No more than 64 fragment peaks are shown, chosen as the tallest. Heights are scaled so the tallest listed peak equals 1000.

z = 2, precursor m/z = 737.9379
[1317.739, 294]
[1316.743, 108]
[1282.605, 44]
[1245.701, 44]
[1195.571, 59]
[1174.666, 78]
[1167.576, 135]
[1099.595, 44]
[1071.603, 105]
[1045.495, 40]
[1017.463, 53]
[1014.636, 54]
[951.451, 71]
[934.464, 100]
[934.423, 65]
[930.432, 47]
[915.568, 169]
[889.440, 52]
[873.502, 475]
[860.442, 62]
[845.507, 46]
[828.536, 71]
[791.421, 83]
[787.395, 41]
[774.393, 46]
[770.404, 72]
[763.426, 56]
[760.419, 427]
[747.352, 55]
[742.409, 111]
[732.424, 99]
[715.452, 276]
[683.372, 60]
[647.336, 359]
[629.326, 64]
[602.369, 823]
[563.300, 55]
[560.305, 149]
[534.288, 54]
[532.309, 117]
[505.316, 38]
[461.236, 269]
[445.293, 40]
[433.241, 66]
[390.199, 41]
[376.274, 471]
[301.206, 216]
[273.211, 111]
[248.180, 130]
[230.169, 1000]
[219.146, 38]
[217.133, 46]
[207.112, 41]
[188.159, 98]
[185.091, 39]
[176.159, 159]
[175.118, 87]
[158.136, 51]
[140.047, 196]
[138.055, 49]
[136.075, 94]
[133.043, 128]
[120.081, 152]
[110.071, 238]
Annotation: 133.04: imm. C(cam), 230.17: whole tag, 273.21: a1+, 301.21: b1+, 376.27: y1+, 433.24: a2+, 461.24: b2+, 505.32: y2+, 532.31: a3+, 560.31: b3+, 602.37: y3+, 629.33: b4-H2O+, 647.34: b4+, 715.45: y4+, 732.42: a5+, 742.41: b5-H2O+, 760.42: b5+, 828.54: y5+, 845.51: a6+, 873.50: b6+, 915.57: y6+, 1014.64: y7+, 1071.60: a8+, 1099.60: b8+, 1174.67: y8+
Possible sequences:
1) [+229.1629]-AC[+57.0215]VSILPEK[+229.1629], 0.99
PTMs: a TMT 6/10/11-plex tag on the N-terminus, carbamidomethylation on C2 and a TMT 6/10/11-plex tag on K9; Elemental formula: C60[13C]8H117N13[15N]2O18S; Monoisotopic mass: 1473.8631 Da; Bond coverage: 8 of 8; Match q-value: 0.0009; Protein's organism: Nematostella vectensis; Termini: one end was not made by the enzyme

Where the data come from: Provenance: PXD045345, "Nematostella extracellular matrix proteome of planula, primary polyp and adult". Organism: Nematostella vectensis. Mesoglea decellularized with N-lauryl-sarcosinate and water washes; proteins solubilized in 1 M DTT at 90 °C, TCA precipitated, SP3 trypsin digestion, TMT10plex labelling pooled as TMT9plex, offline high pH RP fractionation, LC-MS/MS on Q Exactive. The sample: material: decellularized mesoglea (extracellular matrix). Cleaved with trypsin. Measured on Q Exactive.